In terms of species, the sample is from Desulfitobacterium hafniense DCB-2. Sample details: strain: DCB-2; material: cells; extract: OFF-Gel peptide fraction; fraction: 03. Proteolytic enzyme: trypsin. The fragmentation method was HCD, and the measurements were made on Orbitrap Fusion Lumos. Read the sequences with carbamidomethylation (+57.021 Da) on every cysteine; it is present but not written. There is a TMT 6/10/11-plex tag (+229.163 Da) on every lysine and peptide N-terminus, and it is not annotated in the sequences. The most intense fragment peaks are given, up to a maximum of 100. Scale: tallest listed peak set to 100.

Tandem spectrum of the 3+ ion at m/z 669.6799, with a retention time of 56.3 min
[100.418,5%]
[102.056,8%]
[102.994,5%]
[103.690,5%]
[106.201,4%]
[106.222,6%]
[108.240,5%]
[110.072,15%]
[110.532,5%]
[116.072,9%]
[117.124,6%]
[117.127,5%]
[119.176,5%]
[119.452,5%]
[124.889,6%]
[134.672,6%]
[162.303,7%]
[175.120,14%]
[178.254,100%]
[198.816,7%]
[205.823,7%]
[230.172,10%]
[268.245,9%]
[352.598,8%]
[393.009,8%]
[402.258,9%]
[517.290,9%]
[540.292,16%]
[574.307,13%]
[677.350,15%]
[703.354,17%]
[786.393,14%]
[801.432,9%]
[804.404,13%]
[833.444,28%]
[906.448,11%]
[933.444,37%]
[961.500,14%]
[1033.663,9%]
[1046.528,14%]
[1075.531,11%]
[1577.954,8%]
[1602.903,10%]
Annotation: 102.056 (E immonium), 110.072 (H immonium), 175.120 (y1), 230.172 (tag ion), 402.258 (b2), 517.290 (b3), 540.292 (y4), 574.307 (b4), 677.350 (y5), 703.354 (b5), 786.393 (b6-H2O), 804.404 (b6), 833.444 (y7), 933.444 (b7), 961.500 (y8), 1046.528 (b8)
First choice: TADGETEIQGVHHIDR
Match confidence: 99%
PTMs: only the fixed ones
Theoretical neutral mass: 2006.0020 Da
Mass error: +7.9 ppm
Cleavages seen: 11 of 15
Source protein: UDP-N-acetylglucosamine 1-carboxyvinyltransferase (murA, B8FZ31)
Protein positions: 381-396
Taxon: Desulfitobacterium hafniense
Peptide ends: one end was not made by the enzyme
Residues the ladder does not order: T1-A2, G10-V11, H13-D15